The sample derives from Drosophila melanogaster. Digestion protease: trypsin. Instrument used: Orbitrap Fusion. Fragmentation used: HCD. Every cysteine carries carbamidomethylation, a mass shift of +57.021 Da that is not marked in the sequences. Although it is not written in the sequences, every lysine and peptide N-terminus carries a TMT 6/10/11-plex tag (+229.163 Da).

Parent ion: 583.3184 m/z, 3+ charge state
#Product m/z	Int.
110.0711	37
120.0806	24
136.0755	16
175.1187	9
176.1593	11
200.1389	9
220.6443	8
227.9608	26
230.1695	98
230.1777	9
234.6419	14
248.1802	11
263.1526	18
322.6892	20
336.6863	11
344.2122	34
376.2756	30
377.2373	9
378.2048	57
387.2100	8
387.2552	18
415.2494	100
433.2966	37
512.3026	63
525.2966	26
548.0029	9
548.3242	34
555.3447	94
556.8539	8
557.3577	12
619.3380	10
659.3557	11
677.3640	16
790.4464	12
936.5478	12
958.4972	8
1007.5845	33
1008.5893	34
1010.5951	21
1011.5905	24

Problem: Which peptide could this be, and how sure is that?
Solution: THGFTANLEN[+0.9840]GK, very strong

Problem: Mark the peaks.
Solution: 376.2756 -> y1, 433.2966 -> y2, 548.3242 -> y3, 677.3640 -> y4, 790.4464 -> y5, 234.6419 -> b2(2+), 525.2966 -> b3, 263.1526 -> b3(2+), 336.6863 -> b4(2+), 387.2100 -> b5(2+), 958.4972 -> b7, 659.3557 -> y4-H2O, 378.2048 -> b5-H2O(2+), 110.0711 -> imm(H), 120.0806 -> imm(F), 230.1695 -> tag ion

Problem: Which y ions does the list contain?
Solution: y1, y2, y3, y4 and y5.

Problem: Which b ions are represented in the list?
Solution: b2, b3, b4, b5 and b7.